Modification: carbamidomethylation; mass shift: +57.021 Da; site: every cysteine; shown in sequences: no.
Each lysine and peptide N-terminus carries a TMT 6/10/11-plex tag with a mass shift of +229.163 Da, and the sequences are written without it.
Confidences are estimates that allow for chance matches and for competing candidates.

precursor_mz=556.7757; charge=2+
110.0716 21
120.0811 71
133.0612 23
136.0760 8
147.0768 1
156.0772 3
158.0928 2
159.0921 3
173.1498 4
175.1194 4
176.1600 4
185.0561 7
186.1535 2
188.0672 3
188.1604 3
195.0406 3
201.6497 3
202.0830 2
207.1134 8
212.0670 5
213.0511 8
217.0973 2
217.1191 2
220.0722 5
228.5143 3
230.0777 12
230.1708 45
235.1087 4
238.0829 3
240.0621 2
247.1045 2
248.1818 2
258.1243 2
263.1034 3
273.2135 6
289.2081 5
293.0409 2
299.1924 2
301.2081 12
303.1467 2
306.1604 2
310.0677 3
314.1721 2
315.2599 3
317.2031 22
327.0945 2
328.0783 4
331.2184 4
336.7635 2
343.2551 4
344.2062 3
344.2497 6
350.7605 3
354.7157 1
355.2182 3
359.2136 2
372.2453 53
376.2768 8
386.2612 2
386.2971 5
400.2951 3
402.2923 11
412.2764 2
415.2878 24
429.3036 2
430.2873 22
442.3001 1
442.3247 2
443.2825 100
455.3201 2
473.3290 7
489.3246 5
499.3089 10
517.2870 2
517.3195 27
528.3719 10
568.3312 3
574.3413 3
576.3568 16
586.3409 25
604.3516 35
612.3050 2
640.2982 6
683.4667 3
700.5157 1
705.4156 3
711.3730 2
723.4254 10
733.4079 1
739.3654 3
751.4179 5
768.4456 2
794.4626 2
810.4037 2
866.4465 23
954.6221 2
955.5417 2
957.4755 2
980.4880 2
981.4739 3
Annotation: 133.0612: y1 +N, 247.1045: y2 +N, 317.2031: b1 +S, 430.2873: b2 +I, 517.3195: b3 +S, 604.3516: b4 +S, 751.4179: b5 +F, 866.4465: b6 +D, 980.4880: b7 +N, 230.0777: y2-NH3, 412.2764: b2-H2O, 499.3089: b3-H2O, 586.3409: b4-H2O, 733.4079: b5-H2O, 289.2081: a1, 402.2923: a2, 489.3246: a3, 576.3568: a4, 723.4254: a5, 120.0811: imm(F), 230.1708: whole tag
Best candidate: SISSFDNN - very high, 99%
Chemical formula: C44[13C]4H74N11[15N]O18
Explained intensity: 45%
Bonds covered: 7 of 7
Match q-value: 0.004
Source protein: U3 small nucleolar RNA-associated protein 10 (UTP10, P42945)
Species: Saccharomyces cerevisiae
Cleavage: one end was not made by the enzyme
Residues the ladder does not order: none

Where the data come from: Taxonomy: Saccharomyces cerevisiae. The sample: strain: BY4743 (diploid); material: isolated nuclei. enzyme=trypsin. Acquired on Q Exactive.